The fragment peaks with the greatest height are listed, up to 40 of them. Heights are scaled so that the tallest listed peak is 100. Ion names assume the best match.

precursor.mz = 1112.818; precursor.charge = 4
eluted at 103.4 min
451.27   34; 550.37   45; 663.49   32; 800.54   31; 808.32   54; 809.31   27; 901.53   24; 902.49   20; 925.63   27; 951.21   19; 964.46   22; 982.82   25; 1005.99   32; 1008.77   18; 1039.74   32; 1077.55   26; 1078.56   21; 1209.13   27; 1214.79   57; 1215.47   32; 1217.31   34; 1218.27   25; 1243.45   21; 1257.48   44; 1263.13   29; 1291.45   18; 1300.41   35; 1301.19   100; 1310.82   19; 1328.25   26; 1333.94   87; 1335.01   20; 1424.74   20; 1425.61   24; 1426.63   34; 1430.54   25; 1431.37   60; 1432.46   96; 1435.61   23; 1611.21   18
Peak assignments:
451.27	y1
550.37	y2
663.49	y3
800.54	y4
808.32	b4
809.31	b4 13C
901.53	y5
925.63	b14++
951.21	y22+++
964.46	b6
982.82	b15++
1008.77	y15++
1039.74	b16++
1077.55	b7
1078.56	b7 13C
1217.31	b19++
1243.45	y19++
1300.41	y20++
1301.19	b20-H2O++
1425.61	y22++
1430.54	b23-H2O++
1435.61	b11
Proposed peptide: (tmtpro)-EC(cam)VDGVLGGEDYNHNNINQWTASIVEQSLTHLVK(tmtpro) (probable)
Theoretical neutral mass: 4447.2364 Da
Share of listed intensity explained: 51%
Bonds covered: 14 of 33
Taxon: Homo sapiens
Neutral mass: 4447.243 Da

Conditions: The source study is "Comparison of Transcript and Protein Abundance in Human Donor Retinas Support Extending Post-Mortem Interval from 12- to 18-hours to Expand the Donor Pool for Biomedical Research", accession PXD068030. The material is from Homo sapiens. Recorded for this sample: material: retina (macular punch inferior to fovea); mixed in multiplex: post-mortem interval 12 h and 18 h, 7 donors; fraction: high pH fraction 31% acetonitrile. Digestion of the proteins employed trypsin. Fragmentation was carried out by CID, with Orbitrap Eclipse as the instrument. Expect fragment mass errors of up to 0.5 m/z.